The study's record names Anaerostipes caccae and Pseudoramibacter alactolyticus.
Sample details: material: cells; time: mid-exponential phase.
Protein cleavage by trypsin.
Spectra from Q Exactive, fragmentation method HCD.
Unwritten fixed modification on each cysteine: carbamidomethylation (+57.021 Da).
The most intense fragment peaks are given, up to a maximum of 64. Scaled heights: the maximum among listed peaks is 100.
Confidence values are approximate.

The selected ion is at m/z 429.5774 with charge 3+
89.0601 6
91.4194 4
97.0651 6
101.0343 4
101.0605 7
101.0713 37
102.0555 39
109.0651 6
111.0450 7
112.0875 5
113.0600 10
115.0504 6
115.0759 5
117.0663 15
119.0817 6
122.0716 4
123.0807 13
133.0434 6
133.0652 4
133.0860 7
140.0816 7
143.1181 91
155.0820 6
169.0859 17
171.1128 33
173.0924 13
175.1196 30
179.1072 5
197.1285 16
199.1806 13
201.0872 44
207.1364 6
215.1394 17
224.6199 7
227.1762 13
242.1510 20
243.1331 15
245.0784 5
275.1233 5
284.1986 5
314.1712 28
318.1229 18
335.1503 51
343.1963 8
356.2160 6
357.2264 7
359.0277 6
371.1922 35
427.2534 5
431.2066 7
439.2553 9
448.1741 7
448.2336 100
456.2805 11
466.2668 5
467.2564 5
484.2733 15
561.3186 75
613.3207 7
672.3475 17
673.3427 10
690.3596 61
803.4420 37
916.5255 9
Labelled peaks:
* 175.1196 = y1
* 335.1503 = y2
* 448.2336 = y3
* 224.6199 = y3^2
* 561.3186 = y4
* 690.3596 = y5
* 803.4420 = y6
* 916.5255 = y7
* 171.1128 = b2
* 242.1510 = b3
* 371.1922 = b4
* 484.2733 = b5
* 318.1229 = y2-17
* 431.2066 = y3-17
* 672.3475 = y5-18
* 673.3427 = y5-17
* 466.2668 = b5-18
* 143.1181 = a2
* 343.1963 = a4
* 456.2805 = a5
* 173.0924 = internal-AE-28
* 199.1806 = internal-IL-28
* 201.0872 = internal-AE
* 215.1394 = internal-EI-28
* 227.1762 = internal-IL
* 243.1331 = internal-EI
* 314.1712 = internal-LAE
* 356.2160 = internal-EIL
* 427.2534 = internal-LAEI
* 102.0555 = imm. E
* 112.0875 = imm. R-17
* 133.0434 = imm. C(cam)
Top hit: GLAEILEILCR
Conf.: very strong, 99%
Theoretical neutral mass: 1285.7064 Da
Explained intensity: 76%
Bond coverage: 9 of 10
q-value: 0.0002
From protein: Pyridinium-3,5-bisthiocarboxylic acid mononucleotide nickel insertion protein (larC, B0MEE6)
Protein's organism: Anaerostipes caccae
Order not shown by the fragments: G1-L2